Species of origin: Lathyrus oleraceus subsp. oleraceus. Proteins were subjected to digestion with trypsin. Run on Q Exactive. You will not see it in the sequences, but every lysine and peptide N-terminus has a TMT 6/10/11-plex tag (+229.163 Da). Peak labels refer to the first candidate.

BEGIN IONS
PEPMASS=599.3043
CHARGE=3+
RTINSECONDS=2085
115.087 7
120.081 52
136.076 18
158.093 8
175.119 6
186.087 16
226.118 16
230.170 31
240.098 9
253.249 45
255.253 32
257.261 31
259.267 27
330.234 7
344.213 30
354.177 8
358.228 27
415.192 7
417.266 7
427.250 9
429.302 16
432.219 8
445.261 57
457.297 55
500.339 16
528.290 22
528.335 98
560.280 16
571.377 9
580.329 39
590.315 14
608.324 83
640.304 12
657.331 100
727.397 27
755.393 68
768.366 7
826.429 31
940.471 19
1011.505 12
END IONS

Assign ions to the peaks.
y3 +QRE (432.219), y4 +Q (560.280), y5 +P (657.331), b1 +Q (358.228), b2 +S (445.261), b3 +Y (608.324), b4 +F (755.393), b5 +A (826.429), b6 +N (940.471), b7 +A (1011.505), y3-NH3 (415.192), y5-NH3 (640.304), y6-NH3 (768.366), b2-H2O (427.250), b3-H2O (590.315), a1 (330.234), a2 (417.266), a3 (580.329), a4 (727.397), internal AN-CO (158.093), internal AN (186.087), internal QP (226.118), internal QPQ (354.177), imm(F) (120.081), imm(Y) (136.076), tag ion (230.170)

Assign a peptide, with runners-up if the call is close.
QSYFANAQPQQRE [99%]

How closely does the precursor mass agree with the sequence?
m/z calculated: 599.3023. Resulting error: +3.3 ppm.